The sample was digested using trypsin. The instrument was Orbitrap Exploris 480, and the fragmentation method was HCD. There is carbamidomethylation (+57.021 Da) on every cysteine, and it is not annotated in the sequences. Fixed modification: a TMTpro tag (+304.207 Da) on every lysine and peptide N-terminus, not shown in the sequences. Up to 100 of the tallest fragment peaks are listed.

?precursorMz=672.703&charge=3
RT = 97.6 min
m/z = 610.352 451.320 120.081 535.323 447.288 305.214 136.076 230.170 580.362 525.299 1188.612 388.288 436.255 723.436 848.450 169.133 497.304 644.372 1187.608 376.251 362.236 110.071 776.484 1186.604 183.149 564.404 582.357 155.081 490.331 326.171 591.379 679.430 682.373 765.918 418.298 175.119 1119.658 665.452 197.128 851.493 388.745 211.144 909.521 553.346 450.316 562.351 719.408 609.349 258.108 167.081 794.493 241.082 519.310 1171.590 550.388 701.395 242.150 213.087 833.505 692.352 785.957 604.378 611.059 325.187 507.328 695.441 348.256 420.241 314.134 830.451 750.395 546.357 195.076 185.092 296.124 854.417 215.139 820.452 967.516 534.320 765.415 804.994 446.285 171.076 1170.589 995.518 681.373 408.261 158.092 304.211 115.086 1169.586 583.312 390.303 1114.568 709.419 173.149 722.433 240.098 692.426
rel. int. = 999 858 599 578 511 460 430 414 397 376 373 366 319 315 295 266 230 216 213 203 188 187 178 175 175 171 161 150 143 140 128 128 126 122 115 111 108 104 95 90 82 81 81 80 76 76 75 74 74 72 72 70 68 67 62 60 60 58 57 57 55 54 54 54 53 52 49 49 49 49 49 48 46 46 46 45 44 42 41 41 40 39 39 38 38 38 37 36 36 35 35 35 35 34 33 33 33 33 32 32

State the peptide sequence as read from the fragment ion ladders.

Since the precursor at m/z 672.703 has charge 3+, its neutral mass is 2015.087 Da.

y ladder, starting at 19.018 for water plus a proton, read from the C-terminus:
y1 451.320: +432.302 = K(+304.21)
y2 580.362: +129.042 = E
y3 679.430: +99.068 = V
y4 776.484: +97.054 = P
y5 833.505: +57.021 = G
Interval from the last y ion to the full peptide (MH+): 1182.59 = a stretch of undetermined residues

b ladder as read from the N-terminus, with a proton (1.007) as the base:
b1 436.255: +435.248 = M with the terminal +304.21
b2 535.323: +99.068 = V
b4 719.408: +184.085 = maybe P + S; order not shown
b5 848.450: +129.042 = E
b6 995.518: +147.068 = F

b 995.518 plus y 833.505 differs from the neutral mass plus two protons by 188.08 = maybe G + M, or S + T; order not shown

Reading, N- to C-terminus: MV[184.085]EF[188.08]GPVEK (unresolved stretches are given as masses).

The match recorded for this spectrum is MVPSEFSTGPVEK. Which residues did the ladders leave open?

Gap 184.085 -> PS (184.085)
Gap 188.08 -> ST (188.080)
The whole peptide comes to 2015.089 Da, against 2015.087 measured.

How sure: almost certain
Fragment matches: 120.08 -> imm. F | 296.12 -> internal PSE-H2O | 305.21 -> whole tag | 314.13 -> internal PSE | 326.17 -> internal PVE | 388.75 -> y4^2 | 408.26 -> a1 | 436.26 -> b1 | 451.32 -> y1 | 507.33 -> a2 | 535.32 -> b2 | 562.35 -> y2-H2O | 580.36 -> y2 | 604.38 -> a3 | 679.43 -> y3 | 701.40 -> b4-H2O | 719.41 -> b4 | 776.48 -> y4 | 820.45 -> a5 | 833.51 -> y5 | 848.45 -> b5 | 995.52 -> b6
Likely co-fragmented peptide: AAYLQETGKPLDETLK, charge 4, m/z 673.15; its peaks: 447.29 -> b2 | 564.40 -> y2 | 610.35 -> b3 | 665.45 -> y3 | 723.44 -> b4 | 794.49 -> y4 | 851.49 -> b5 | 909.52 -> y5 | 1119.66 -> y7